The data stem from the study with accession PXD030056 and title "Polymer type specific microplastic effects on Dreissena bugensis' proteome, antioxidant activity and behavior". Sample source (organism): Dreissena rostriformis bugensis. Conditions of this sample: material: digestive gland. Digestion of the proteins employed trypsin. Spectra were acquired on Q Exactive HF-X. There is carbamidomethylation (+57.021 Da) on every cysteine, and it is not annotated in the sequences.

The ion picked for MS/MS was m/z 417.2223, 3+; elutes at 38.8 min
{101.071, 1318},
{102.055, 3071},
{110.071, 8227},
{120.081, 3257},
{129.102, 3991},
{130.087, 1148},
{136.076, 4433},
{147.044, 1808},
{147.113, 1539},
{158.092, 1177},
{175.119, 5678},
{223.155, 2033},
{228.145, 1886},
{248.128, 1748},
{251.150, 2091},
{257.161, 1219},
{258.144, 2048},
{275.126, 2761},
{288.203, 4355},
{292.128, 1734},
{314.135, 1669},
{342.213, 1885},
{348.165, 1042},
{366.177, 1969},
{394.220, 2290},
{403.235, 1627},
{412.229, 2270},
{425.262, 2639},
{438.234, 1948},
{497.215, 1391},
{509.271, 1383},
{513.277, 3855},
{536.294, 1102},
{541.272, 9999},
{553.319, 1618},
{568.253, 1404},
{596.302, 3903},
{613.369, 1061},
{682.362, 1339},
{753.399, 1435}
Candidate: RAPSELSAYQK [99%]
Modifications: none
Molecular formula: C54H88N16O18
Calculated mass: 1248.6463 Da
Error: -0.9 ppm
Bonds covered: 7 of 10
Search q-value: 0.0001
Peaks accounted for: 101.071 -> imm Q; 102.055 -> imm E; 129.102 -> y1-H2O; 130.087 -> y1-NH3; 136.076 -> imm Y; 147.113 -> y1; 228.145 -> b2; 257.161 -> y2-H2O; 258.144 -> y2-NH3; 314.135 -> int. PSE; 394.220 -> b4-H2O; 412.229 -> b4; 438.234 -> y3; 509.271 -> y4; 513.277 -> a5; 541.272 -> b5; 596.302 -> y5
Looks chimeric with: HLDMAEQHLR, charge 3, m/z 417.21; its peaks: 175.119 -> y1; 251.150 -> b2; 288.203 -> y2; 366.177 -> b3; 425.262 -> y3; 497.215 -> b4; 553.319 -> y4; 568.253 -> b5; 682.362 -> y5; 753.399 -> y6